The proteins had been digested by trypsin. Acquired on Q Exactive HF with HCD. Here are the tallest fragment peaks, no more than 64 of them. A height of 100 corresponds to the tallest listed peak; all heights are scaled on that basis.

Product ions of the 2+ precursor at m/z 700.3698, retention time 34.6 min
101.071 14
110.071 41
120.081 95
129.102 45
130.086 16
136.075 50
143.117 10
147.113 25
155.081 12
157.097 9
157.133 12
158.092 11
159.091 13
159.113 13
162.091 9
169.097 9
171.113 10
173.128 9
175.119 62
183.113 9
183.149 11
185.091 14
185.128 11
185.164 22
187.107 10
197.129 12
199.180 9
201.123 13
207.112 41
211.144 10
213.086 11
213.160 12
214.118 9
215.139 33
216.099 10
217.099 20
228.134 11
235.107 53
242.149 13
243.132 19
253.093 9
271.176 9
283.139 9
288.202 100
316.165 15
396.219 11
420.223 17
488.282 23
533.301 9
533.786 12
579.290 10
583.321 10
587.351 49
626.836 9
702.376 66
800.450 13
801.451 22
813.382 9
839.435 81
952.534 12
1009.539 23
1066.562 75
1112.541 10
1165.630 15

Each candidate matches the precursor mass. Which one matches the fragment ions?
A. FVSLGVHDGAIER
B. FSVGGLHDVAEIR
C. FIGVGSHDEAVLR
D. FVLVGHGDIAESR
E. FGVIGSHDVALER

It's B: FSVGGLHDVAEIR. Matching the b and y ions to the spectrum gives 5 for A, 16 for B, 9 for C, 3 for D and 8 for E.

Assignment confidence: 0.99
Marked peaks: 175.119: y1 | 288.202: y2 | 488.282: y4 | 587.351: y5 | 702.376: y6 | 839.435: y7 | 420.223: y7^2+ | 1009.539: y9 | 1066.562: y10 | 533.786: y10^2+ | 1165.630: y11 | 583.321: y11^2+ | 626.836: y12^2+ | 235.107: b2 | 813.382: b8 | 1112.541: b11 | 158.092: y1-NH3 | 271.176: y2-NH3 | 217.099: b2-H2O | 316.165: b3-H2O | 207.112: a2 | 129.102: internal VG-CO | 143.117: internal GL-CO | 157.097: internal VG | 159.113: internal SV-CO | 169.097: internal SV-H2O | 171.113: internal GL | 187.107: internal SV | 214.118: internal VGG | 215.139: internal EI-CO | 228.134: internal GGL | 243.132: internal EI | 253.093: internal HD | 110.071: imm(H) | 120.081: imm(F)